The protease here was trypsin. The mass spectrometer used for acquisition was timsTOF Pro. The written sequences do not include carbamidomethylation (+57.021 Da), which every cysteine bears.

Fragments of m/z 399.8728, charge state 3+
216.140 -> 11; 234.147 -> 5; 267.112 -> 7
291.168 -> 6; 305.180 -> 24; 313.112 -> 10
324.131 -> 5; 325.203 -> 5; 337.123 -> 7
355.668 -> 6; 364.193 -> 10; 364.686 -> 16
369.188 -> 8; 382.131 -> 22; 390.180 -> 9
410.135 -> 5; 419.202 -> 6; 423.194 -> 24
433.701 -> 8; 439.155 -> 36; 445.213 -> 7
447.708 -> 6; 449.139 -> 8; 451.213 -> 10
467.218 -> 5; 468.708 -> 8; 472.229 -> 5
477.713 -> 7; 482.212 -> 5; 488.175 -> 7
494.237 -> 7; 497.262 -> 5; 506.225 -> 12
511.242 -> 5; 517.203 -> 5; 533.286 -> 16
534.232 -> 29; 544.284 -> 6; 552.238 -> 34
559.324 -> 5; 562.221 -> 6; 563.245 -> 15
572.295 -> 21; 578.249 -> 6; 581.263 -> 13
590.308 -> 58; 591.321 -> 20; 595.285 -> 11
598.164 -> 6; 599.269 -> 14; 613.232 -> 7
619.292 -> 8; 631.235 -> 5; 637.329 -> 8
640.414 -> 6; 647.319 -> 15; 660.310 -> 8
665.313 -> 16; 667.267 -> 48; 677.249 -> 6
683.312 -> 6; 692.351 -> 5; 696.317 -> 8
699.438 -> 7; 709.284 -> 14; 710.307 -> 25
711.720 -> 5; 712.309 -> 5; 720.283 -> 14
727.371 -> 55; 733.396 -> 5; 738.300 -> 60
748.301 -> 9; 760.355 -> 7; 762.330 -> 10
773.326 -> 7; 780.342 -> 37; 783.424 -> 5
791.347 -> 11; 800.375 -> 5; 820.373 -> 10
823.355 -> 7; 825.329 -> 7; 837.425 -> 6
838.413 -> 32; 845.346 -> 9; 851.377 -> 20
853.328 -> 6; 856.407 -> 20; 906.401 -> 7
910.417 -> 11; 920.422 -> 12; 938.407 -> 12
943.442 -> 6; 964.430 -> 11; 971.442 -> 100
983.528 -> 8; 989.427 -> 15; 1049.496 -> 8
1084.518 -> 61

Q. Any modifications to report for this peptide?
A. No, none to report.

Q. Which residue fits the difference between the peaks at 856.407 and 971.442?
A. The gap amounts to 115.035; the matching residue is aspartate (D) at residue mass 115.027.

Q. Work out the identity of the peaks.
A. 234.147 y2, 305.180 y3, 355.668 y7-17^2, 364.193 y7^2, 382.131 internal DEH, 423.194 internal HGLD, 439.155 internal DEHG, 477.713 y9-17^2, 533.286 y5, 572.295 y6-18, 590.308 y6, 637.329 a6, 647.319 b6-18, 665.313 b6, 727.371 y7, 838.413 y8-18, 856.407 y8, 971.442 y9, 1084.518 y10

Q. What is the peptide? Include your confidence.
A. LIDEHGLDASK, probability 0.99

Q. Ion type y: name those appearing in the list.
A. y2, y3, y5, y6, y7, y8, y9 and y10.

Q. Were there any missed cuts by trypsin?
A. Missed sites: 0.

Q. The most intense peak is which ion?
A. That's y9 at m/z 971.442, in other words the last 9 residues (DEHGLDASK), charge 1+.